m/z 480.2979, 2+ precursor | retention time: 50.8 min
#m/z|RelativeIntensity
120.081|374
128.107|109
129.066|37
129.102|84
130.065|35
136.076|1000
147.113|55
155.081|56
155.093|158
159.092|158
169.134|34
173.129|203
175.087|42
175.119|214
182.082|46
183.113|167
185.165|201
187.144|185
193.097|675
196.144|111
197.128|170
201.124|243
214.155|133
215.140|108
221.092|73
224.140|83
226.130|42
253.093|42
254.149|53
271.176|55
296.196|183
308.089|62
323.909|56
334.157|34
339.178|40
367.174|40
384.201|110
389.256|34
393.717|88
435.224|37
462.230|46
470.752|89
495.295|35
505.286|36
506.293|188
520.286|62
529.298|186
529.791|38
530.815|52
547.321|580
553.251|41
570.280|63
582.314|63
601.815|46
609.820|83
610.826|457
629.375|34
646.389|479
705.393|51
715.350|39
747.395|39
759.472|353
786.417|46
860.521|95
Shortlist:
* VTLVGTTLR [confident]
Molecular formula: C42H78N12O13
Matched intensity: 29%
Bonds covered: 5 of 8
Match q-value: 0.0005
Protein match: Quinone oxidoreductase PIG3 (PTSG_06182, F2UC67)
Observed mass: 958.581 Da
Peak labels:
a2: 173.13
y1: 175.12
b2-H2O: 183.11
b2: 201.12
y2-NH3: 271.18
b3-H2O: 296.20
y5: 547.32
y6: 646.39
y7: 759.47
y8: 860.52

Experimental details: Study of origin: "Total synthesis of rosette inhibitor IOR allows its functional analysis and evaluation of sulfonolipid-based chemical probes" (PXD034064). Digestion of the proteins employed trypsin.